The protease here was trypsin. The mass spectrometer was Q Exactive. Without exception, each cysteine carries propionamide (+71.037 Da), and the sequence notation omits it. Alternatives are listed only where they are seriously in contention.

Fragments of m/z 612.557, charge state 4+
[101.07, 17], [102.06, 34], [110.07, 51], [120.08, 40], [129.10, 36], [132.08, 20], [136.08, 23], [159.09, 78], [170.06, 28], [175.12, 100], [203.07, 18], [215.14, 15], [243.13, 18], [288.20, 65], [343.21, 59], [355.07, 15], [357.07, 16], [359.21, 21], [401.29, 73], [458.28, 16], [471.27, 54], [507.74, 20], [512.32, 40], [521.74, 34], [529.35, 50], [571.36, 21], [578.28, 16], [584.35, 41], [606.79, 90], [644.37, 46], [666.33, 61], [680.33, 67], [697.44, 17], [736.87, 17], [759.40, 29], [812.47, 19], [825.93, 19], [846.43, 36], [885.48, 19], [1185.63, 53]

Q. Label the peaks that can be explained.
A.
| m/z | ion |
|---|---|
| 175.12 | y1+ |
| 288.20 | y2+ |
| 401.29 | y3+ |
| 529.35 | y4+ |
| 644.37 | y5+ |
| 759.40 | y6+ |
| 846.43 | y7+ |
| 243.13 | b2+ |
| 521.74 | b8++ |
| 578.28 | b9++ |
| 606.79 | b10++ |
| 680.33 | b11++ |
| 736.87 | b12++ |
| 512.32 | y4-NH3+ |
| 215.14 | a2+ |
| 203.07 | internal-SD |
| 101.07 | immonium Q |
| 102.06 | immonium E |
| 110.07 | immonium H |
| 120.08 | immonium F |
| 136.08 | immonium Y |

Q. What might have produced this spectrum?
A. IENHYFTHLGFLESDDQLLR (confidence 99%)
Probably co-isolated: WCYKPFEDLIQPAR (3+), giving y3+ 343.21, y4+ 471.27, y5+ 584.35, y7+ 812.47, y10+ 1185.63